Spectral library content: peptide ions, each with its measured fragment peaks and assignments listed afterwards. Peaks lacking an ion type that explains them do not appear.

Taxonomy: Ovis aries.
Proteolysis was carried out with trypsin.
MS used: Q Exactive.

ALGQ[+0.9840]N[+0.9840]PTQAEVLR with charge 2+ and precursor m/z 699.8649
moz 157.133, height 60, ion a2
moz 175.118, height 39, ion y1
moz 185.128, height 38, ion b2
moz 242.149, height 34, ion b3
moz 288.201, height 9, ion y2
moz 302.097, height 9, ion int GQ[+0.9840]N[+0.9840]
moz 457.258, height 11, ion y8(2+)
moz 516.313, height 11, ion y4
moz 583.274, height 10, ion b6
moz 587.349, height 14, ion y5
moz 715.406, height 13, ion y6
moz 913.509, height 100, ion y8
moz 1028.538, height 43, ion y9
moz 1214.602, height 44, ion y11
Est. probability: 99%

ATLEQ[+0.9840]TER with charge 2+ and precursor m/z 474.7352
moz 145.097, height 20, ion a2
moz 155.082, height 4, ion b2-H2O
moz 158.092, height 3, ion y1-NH3
moz 173.092, height 18, ion b2
moz 175.119, height 26, ion y1
moz 187.144, height 25, ion int TL-CO
moz 197.128, height 16, ion int TL-H2O
moz 213.087, height 2, ion int Q[+0.9840]T-H2O
moz 215.139, height 23, ion int TL
moz 231.098, height 3, ion int Q[+0.9840]T
moz 243.134, height 14, ion int LE
moz 268.165, height 11, ion b3-H2O
moz 287.135, height 2, ion y2-NH3
moz 388.182, height 3, ion y3-NH3
moz 405.210, height 20, ion y3
moz 516.243, height 9, ion y4-H2O
moz 534.252, height 70, ion y4
moz 645.284, height 20, ion y5-H2O
moz 663.295, height 100, ion y5
moz 776.379, height 70, ion y6
moz 877.428, height 11, ion y7
Est. probability: 99%

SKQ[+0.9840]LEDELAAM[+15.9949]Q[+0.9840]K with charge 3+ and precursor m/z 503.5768
moz 216.133, height 11, ion b2
moz 245.076, height 12, ion int ED
moz 327.164, height 5, ion b3-H2O
moz 339.677, height 3, ion y6(2+)
moz 345.176, height 9, ion b3
moz 359.191, height 3, ion y3-CH4SO
moz 374.118, height 3, ion int EDE
moz 423.189, height 13, ion y3
moz 430.228, height 20, ion y4-CH4SO
moz 458.260, height 7, ion b4
moz 494.227, height 50, ion y4
moz 501.266, height 49, ion y5-CH4SO
moz 565.264, height 100, ion y5
moz 587.303, height 9, ion b5
moz 614.349, height 11, ion y6-CH4SO
moz 678.348, height 22, ion y6
moz 684.320, height 6, ion b6-H2O
moz 702.329, height 14, ion b6
moz 813.360, height 10, ion b7-H2O
moz 831.371, height 35, ion b7
moz 944.449, height 6, ion b8
Est. probability: 99%